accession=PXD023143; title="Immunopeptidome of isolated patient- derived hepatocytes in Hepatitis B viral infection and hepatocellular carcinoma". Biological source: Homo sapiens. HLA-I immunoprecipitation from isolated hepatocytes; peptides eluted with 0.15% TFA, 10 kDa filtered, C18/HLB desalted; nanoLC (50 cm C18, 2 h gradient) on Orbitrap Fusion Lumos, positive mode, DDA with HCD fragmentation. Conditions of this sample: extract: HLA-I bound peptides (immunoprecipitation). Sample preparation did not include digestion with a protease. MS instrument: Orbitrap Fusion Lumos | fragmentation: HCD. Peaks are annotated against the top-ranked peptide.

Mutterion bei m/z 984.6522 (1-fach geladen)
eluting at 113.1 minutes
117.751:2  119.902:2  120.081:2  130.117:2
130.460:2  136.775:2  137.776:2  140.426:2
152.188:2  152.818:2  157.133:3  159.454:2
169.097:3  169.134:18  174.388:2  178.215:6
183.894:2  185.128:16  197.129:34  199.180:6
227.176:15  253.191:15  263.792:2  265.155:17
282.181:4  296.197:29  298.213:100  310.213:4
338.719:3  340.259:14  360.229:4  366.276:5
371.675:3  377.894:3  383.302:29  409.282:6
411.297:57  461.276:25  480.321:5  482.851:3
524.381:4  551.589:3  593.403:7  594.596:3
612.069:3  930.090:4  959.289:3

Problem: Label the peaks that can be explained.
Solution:
y_2 +VF: 265.155
y_4 +PV: 461.276
b_2 +IA: 185.128
b_3 +I: 298.213
b_4 +L: 411.297
b_5 +I: 524.381
a_2: 157.133
a_4: 383.302
internal PV-CO: 169.134
internal PV: 197.129
internal IL-CO: 199.180
internal IL: 227.176
internal PVV: 296.197
internal IPV: 310.213
internal ILI: 340.259
internal IPVV: 409.282
immonium F: 120.081

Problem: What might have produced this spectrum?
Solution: IAILIPVVF (0.95)